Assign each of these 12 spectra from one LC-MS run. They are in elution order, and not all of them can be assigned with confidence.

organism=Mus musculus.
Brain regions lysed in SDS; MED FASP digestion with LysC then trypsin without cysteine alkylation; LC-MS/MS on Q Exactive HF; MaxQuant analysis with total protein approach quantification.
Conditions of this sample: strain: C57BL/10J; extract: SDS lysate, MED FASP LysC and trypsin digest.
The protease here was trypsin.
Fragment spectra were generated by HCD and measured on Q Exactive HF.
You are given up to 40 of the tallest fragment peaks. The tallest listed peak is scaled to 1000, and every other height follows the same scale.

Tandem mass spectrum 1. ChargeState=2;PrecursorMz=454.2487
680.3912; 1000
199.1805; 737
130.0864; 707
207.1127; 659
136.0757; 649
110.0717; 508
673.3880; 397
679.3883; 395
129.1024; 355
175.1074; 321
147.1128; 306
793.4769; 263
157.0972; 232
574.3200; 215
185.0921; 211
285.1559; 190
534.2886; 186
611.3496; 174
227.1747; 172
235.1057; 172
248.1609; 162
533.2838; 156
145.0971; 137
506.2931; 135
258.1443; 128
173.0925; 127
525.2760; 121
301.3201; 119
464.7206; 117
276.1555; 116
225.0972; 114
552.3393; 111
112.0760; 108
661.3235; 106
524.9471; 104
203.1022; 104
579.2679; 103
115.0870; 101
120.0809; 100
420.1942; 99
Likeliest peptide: AYVNAIEK (0.98)
PTMs: none
Precursor mass error: +1.9 ppm
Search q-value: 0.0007
Protein's organism: Mus musculus
Residues the ladder does not order: A1-Y2, N4-I6
Assignments:
y1-H2O 129.1024
y1-NH3 130.0864
imm. Y 136.0757
y1 147.1128
a2 207.1127
b2 235.1057
y2-H2O 258.1443
y2 276.1555
internal-VNA 285.1559
y5 574.3200
y6 673.3880

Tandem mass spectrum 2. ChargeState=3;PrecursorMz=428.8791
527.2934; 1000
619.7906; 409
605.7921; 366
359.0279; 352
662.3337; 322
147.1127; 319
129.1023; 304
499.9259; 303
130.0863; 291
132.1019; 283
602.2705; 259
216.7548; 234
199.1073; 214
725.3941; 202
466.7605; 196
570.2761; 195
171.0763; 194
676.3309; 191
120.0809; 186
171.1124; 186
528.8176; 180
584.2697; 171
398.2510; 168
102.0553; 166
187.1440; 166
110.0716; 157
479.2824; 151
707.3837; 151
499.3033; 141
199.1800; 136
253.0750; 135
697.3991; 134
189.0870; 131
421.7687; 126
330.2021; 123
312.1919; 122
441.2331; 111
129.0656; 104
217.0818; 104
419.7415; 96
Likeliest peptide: PTIEEICQSHK (0.99)
PTMs: none
Precursor mass error: -2.0 ppm
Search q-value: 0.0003
Protein's organism: Mus musculus
Residues the ladder does not order: P1-T2, C7-H10
Assignments:
imm. E 102.0553
imm. H 110.0716
y1-H2O 129.1023
y1-NH3 130.0863
y1 147.1127
a2 171.1124
b2 199.1073
b3 312.1919
b4 441.2331
b5 570.2761
y5 602.2705

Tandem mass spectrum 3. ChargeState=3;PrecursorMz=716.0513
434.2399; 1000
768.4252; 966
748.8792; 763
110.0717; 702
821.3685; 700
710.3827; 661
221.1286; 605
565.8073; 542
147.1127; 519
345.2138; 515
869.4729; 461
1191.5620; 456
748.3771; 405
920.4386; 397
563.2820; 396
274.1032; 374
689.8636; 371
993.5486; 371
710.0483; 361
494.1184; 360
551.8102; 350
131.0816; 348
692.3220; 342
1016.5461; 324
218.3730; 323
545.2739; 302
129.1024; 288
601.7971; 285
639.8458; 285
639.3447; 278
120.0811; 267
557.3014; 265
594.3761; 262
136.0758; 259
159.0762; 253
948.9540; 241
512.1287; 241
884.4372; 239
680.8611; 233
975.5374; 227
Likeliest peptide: PRQVLPSGASHFTPPQTPTK (0.90)
PTMs: none
Precursor mass error: -0.5 ppm
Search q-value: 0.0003
Protein's organism: Mus musculus
Residues the ladder does not order: P1-L5, P6-S10, P14-T17, P18-T19
Assignments:
imm. H 110.0717
imm. F 120.0811
y1-H2O 129.1024
internal-AS-CO 131.0816
y1 147.1127
internal-AS 159.0762
y3 345.2138
b11++ 565.8073
b5 594.3761
b12++ 639.3447
b12++ 13C 639.8458
b13-H2O++ 680.8611
b13++ 689.8636
p-H2O+++ 710.0483
p-NH3+++ 710.3827
y7 768.4252
y8 869.4729
b10-H2O 975.5374
b10 993.5486
y9 1016.5461

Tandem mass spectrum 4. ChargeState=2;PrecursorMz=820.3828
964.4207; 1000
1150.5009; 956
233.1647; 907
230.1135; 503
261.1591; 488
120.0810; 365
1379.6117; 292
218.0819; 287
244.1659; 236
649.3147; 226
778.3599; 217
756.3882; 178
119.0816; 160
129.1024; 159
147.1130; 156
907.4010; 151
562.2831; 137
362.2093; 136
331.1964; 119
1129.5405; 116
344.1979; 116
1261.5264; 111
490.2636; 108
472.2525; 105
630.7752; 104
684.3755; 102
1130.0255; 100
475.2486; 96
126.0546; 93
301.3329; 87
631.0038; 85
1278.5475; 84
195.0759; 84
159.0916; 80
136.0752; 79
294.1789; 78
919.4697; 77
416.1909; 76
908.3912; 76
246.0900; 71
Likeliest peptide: FITQWGEESSGSSPK (0.99)
PTMs: none
Precursor mass error: -0.9 ppm
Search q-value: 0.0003
Protein's organism: Mus musculus
Residues the ladder does not order: F1-I2, G11-S12
Assignments:
imm. F 120.0810
y1-H2O 129.1024
y1 147.1130
imm. W 159.0916
internal-TQ 230.1135
a2 233.1647
y2 244.1659
b2 261.1591
y3 331.1964
b3-H2O 344.1979
b3 362.2093
internal-TQW 416.1909
b4-H2O 472.2525
y5 475.2486
b4 490.2636
y6 562.2831
y12-H2O++ 630.7752
y7 649.3147
y8 778.3599
y9 907.4010
y10 964.4207
y11 1150.5009
y12-NH3 1261.5264
y12 1278.5475
y13 1379.6117

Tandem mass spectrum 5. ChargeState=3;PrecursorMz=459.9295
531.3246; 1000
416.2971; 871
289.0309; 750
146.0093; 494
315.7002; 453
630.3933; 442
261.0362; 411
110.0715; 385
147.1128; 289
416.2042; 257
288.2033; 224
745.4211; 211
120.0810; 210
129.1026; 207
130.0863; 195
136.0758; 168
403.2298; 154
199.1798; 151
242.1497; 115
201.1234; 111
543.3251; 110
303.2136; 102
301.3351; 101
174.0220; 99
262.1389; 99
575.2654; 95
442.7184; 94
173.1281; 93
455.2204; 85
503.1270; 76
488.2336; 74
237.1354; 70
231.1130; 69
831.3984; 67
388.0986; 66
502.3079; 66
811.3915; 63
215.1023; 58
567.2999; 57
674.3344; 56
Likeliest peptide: ILQLVHVSPEDK (0.95)
PTMs: none
Precursor mass error: +0.2 ppm
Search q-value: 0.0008
Protein's organism: Mus musculus
Residues the ladder does not order: I1-V5, P9-E10
Assignments:
imm. H 110.0715
y1-H2O 129.1026
y1-NH3 130.0863
y1 147.1128
a2 199.1798
y2 262.1389
y4 488.2336
y10-H2O++ 567.2999
y5 575.2654
y6 674.3344
y7 811.3915

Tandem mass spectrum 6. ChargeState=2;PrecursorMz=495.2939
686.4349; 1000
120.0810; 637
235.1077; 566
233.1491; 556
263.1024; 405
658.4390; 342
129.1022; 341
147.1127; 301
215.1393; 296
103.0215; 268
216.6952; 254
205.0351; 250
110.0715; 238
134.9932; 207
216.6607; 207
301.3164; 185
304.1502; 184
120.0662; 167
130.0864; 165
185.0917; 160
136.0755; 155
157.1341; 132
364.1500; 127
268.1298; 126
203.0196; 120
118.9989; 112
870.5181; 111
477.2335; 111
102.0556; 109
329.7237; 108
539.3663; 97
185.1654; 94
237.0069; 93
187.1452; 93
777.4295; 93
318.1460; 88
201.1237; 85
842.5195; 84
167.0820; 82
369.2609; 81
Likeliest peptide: VIRIGFPST (0.98)
PTMs: none
Precursor mass error: +2.7 ppm
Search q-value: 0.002
Protein's organism: Mus musculus
Residues the ladder does not order: V1-I2, I4-G5, P7-S8
Assignments:
y1-H2O 102.0556
y1 120.0662
imm. F 120.0810
a2 185.1654
y3 304.1502
b3 369.2609
b5 539.3663
a6 658.4390
b6 686.4349
y7 777.4295
a8 842.5195
b8 870.5181

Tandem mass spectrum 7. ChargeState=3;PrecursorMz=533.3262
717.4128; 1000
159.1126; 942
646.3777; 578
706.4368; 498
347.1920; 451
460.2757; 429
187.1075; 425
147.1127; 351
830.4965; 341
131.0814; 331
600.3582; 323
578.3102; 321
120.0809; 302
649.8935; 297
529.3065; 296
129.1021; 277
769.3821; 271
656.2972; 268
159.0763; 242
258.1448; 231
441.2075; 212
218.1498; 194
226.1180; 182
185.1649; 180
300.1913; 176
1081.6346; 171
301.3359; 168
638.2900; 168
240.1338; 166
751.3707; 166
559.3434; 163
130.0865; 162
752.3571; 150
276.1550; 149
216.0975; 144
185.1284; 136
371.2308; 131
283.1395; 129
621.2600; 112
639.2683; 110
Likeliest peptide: SVLVSGLRGLGVEIAK (0.90)
PTMs: none
Precursor mass error: +0.3 ppm
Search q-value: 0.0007
Protein's organism: Mus musculus
Residues the ladder does not order: S1-V2, S5-G11, E13-I14
Assignments:
y1-H2O 129.1021
y1-NH3 130.0865
y1 147.1127
a2 159.1126
b2 187.1075
y2 218.1498
internal-SGL-H2O 240.1338
internal-SGL 258.1448
b3 300.1913
y4 460.2757
y5 559.3434
y12++ 600.3582
y13++ 649.8935
y14++ 706.4368

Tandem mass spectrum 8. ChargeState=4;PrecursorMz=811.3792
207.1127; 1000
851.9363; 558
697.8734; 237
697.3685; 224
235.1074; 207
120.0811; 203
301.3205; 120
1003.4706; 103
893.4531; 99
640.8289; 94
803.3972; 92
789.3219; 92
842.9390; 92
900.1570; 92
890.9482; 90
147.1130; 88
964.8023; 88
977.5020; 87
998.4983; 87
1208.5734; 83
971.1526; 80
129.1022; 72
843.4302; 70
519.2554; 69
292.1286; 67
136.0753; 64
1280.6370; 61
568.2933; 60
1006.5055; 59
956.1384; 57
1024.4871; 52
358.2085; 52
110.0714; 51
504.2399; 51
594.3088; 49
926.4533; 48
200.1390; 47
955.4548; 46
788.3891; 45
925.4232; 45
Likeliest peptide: SFGSGTELGHWVTT(ph)PPDIPGSRNLHWGEK (0.80)
Assignments:
imm. H 110.0714
imm. F 120.0811
y1-H2O 129.1022
y1 147.1130
a2 207.1127
b2 235.1074
b3 292.1286
y4 519.2554
y15+++ 568.2933
y11++ 640.8289
y12++ 697.3685
y12++ 13C 697.8734
y15-NH3++ 843.4302
y15++ 851.9363
y16-H3PO4++ 893.4531
y25+++ 955.4548
y27+++ 1003.4706
y11 1280.6370

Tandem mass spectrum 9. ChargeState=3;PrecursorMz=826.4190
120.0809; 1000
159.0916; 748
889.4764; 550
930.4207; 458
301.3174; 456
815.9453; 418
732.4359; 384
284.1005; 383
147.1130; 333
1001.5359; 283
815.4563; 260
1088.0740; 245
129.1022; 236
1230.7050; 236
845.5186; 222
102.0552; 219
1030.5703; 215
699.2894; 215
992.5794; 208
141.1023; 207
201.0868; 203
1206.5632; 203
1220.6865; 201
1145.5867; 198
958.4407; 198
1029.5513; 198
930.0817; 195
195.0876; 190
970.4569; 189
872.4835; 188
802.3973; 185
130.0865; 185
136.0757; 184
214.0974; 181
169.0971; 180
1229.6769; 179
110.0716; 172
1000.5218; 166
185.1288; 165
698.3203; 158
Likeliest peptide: APEGESQPMTEVDLFISTQRIK selected as M+1 (0.90)
PTMs: none
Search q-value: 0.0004
Protein's organism: Mus musculus
Residues the ladder does not order: A1-P2, E3-Q7, P8-V12, D13-L14, S17-I21
Assignments:
imm. E 102.0552
imm. F 120.0809
y1-H2O 129.1022
y1-NH3 130.0865
a2 141.1023
y1 147.1130
b2 169.0971
b7 699.2894
y6 732.4359
y7 845.5186
y15++ 889.4764
y8 992.5794
y20-H2O++ 1145.5867
y10 1220.6865

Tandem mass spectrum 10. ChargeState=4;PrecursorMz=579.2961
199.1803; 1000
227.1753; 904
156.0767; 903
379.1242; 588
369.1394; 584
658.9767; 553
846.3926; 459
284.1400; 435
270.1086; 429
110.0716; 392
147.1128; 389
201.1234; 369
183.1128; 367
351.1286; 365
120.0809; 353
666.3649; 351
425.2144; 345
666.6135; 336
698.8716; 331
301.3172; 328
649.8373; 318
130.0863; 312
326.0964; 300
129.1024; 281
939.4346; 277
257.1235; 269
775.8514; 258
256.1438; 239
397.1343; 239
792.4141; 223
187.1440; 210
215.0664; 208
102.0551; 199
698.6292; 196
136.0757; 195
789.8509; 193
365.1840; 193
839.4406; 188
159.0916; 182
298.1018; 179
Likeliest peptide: LLLPWLEARIHEGCEEPATH (0.90)
PTMs: none
Precursor mass error: -1.0 ppm
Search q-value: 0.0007
Residues the ladder does not order: E7-E16, P17-A18
Assignments:
imm. E 102.0551
imm. H 110.0716
y1 156.0767
imm. W 159.0916
a2 199.1803
b2 227.1753
y2 257.1235
y4 425.2144
y17+++ 658.9767
y14++ 789.8509
y15++ 846.3926
y16++ 939.4346

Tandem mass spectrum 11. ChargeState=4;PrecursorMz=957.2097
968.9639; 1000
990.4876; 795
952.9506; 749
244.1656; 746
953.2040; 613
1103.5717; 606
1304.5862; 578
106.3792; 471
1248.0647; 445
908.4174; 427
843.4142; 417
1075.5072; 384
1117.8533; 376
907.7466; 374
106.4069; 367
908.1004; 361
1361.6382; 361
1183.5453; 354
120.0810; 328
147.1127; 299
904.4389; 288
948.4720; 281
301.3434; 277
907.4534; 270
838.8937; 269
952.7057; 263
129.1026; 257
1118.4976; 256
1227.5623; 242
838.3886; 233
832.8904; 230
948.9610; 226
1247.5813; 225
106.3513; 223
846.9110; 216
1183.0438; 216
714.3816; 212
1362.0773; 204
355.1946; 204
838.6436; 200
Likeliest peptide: EEQMRLPSAEVYRFAEPDSEENILFEENVQPK selected as M+2 (0.90)
PTMs: none
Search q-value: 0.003
Protein's organism: Mus musculus
Residues the ladder does not order: E1-A15, P17-E20, E27-N28, V29-Q30
Assignments:
imm. F 120.0810
y1-H2O 129.1026
y1 147.1127
y2 244.1656
y3-NH3 355.1946
y6 714.3816
y7 843.4142
b15++ 904.4389
b23+++ 907.7466
b16++ 968.9639
y8 990.4876
y9 1103.5717
b28+++ 1118.4976
b20++ 1183.0438
b20++ 13C 1183.5453
b21++ 1247.5813
b22++ 1304.5862

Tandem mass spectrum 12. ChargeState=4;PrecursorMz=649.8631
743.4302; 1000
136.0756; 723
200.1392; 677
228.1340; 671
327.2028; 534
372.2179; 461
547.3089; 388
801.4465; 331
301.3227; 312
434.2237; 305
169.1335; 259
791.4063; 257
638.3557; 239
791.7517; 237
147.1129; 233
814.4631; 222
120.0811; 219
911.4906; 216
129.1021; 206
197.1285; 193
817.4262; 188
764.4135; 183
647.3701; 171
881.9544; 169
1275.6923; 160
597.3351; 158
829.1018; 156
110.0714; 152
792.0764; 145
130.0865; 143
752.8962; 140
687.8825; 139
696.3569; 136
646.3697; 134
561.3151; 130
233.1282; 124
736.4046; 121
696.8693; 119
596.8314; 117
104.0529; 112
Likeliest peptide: NLVPYPRIHFPLATYAPVISAEK (0.90)
PTMs: none
Precursor mass error: +0.8 ppm
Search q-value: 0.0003
Residues the ladder does not order: N1-L2, P4-P6, R7-Y15, S20-E22
Assignments:
imm. H 110.0714
imm. F 120.0811
y1-H2O 129.1021
y1-NH3 130.0865
imm. Y 136.0756
y1 147.1129
internal-VP-CO 169.1335
internal-VP 197.1285
a2 200.1392
b2 228.1340
b3 327.2028
y7++ 372.2179
y4 434.2237
y5 547.3089
y17+++ 638.3557
y6 646.3697
y7 743.4302
b14-H2O++ 801.4465
y8 814.4631